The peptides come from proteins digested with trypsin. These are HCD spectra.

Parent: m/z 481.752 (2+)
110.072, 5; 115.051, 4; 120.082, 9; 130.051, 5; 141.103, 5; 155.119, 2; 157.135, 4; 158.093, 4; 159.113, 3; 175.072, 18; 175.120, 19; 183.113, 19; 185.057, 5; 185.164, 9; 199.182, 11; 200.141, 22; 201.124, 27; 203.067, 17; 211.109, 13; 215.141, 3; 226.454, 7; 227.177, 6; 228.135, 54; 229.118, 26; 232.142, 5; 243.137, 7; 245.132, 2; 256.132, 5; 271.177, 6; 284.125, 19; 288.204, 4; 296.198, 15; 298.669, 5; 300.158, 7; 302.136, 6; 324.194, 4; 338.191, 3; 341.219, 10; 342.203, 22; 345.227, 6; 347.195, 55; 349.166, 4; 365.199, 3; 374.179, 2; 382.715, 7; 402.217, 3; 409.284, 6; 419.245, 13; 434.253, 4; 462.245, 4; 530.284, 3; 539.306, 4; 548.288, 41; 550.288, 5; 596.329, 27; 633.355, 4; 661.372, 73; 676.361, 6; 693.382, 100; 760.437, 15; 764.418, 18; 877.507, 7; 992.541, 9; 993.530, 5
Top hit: DSVLEMLR - secure, 99%
Mods: none | Chemical formula: C40H71N11O14S | Calculated monoisotopic mass: 961.4903 Da | Bond coverage: 6 of 7
Marked peaks:
| m/z | ion |
|---|---|
| 158.093 | y1-17 |
| 175.072 | a2 |
| 175.120 | y1 |
| 185.057 | b2-18 |
| 203.067 | b2 |
| 271.177 | y2-17 |
| 284.125 | b3-18 |
| 288.204 | y2 |
| 302.136 | b3 |
| 324.194 | int. VLE-18 |
| 342.203 | int. VLE |
| 402.217 | y3-17 |
| 419.245 | y3 |
| 548.288 | y4 |
| 661.372 | y5 |
| 760.437 | y6 |
Probably mixed in: LNLLDLAPGGHLGR, charge 3, m/z 482.61; its peaks: b2 228.135, y2 232.142, b3 341.219, y3 345.227, y5 539.306, y6 596.329, y7 693.382, y8 764.418, y9 877.507